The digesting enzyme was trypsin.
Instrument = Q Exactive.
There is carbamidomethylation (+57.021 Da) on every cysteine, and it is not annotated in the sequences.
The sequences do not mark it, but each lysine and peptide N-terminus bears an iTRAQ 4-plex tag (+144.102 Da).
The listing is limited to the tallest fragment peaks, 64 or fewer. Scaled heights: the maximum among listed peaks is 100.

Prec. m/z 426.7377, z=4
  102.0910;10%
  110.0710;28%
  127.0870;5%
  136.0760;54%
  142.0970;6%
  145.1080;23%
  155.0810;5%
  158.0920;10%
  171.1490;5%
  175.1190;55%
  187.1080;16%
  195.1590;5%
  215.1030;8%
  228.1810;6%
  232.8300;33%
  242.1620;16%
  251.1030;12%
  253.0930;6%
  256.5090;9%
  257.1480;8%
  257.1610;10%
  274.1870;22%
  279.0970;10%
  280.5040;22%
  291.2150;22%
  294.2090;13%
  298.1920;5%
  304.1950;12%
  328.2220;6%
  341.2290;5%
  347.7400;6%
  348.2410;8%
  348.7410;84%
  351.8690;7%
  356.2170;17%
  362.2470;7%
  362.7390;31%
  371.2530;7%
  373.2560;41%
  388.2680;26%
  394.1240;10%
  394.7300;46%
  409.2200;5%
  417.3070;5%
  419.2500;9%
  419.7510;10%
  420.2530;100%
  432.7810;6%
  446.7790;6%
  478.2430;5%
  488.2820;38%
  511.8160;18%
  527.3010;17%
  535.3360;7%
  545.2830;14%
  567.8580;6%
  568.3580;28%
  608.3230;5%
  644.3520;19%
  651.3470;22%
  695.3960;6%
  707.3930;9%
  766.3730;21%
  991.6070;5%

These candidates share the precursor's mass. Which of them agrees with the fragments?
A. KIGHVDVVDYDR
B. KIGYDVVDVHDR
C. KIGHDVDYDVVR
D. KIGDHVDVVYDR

Choose C, KIGHDVDYDVVR. Series b and y, matched ions: 6 for A, 3 for B, 14 for C and 9 for D.

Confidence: 0.99
Assigned peaks:
- b(5)^2+, 420.2530
- y(1), 175.1190
- imm. Y, 136.0760
- y(3), 373.2560
- y(4), 488.2820
- b(4)^2+, 362.7390
- imm. H, 110.0710
- tag ion, 145.1080
- b(5)^3+, 280.5040
- y(2), 274.1870
- y(5), 651.3470
- y(6), 766.3730
- b(7)^2+, 527.3010
- internal DV-CO, 187.1080
- b(4)^3+, 242.1620
- b(3)^2+, 294.2090
- internal DY-CO, 251.1030
- internal DYD, 394.1240
- y(1)-NH3, 158.0920
- y(2)-NH3, 257.1610
- internal DY, 279.0970
- internal DV, 215.1030
- b(7)^3+, 351.8690
- internal HD, 253.0930
- b(1), 417.3070